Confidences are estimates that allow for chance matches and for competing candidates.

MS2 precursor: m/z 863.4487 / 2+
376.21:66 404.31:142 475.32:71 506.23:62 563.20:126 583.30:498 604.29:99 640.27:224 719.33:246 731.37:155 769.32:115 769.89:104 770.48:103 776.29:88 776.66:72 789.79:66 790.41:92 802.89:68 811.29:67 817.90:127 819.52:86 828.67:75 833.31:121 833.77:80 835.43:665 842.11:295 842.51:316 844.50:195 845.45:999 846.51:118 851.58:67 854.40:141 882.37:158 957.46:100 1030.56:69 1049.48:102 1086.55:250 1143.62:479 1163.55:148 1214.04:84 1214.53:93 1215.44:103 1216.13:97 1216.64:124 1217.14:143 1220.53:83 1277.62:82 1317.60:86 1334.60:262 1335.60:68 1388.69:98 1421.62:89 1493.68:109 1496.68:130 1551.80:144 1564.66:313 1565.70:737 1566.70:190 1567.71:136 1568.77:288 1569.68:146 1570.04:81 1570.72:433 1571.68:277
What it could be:
1. (+304.21)-SGGGPALLEC(+57.02)AAYR - 99%
Modifications: a TMTpro tag on the N-terminus and carbamidomethylation on C10
Formula: C68[13C]7H121N19[15N]2O23S
Precursor error: -0.7 ppm
Explained intensity: 23%
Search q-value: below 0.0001
Protein match: Acetoin dehydrogenase E1 component alpha-subunit (KY5_0304, A0A291Q158)
Location: 229-242
Order not shown by the fragments: P5-A6, C10-A11
Peak annotations: b3 506.23 | b4 563.20 | y5 640.27 | b6 731.37 | y6 769.32 | b7 844.50 | precursor-H2O(2+) 854.40 | y7 882.37 | b8 957.46 | y9-NH3 1049.48 | b9 1086.55 | y10 1163.55 | y11 1220.53 | y12 1277.62 | b11 1317.60 | y13 1334.60 | y13 iso1 1335.60 | b12 1388.69 | b13 1551.80

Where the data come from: Species: Streptomyces formicae. Conditions of this sample: material: whole-cell biomass; medium: SFM agar; time: 5 days growth. The peptides result from digestion with trypsin. The fragmentation method was CID, and the measurements were made on Orbitrap Eclipse. Expect fragment mass errors of up to 0.5 m/z.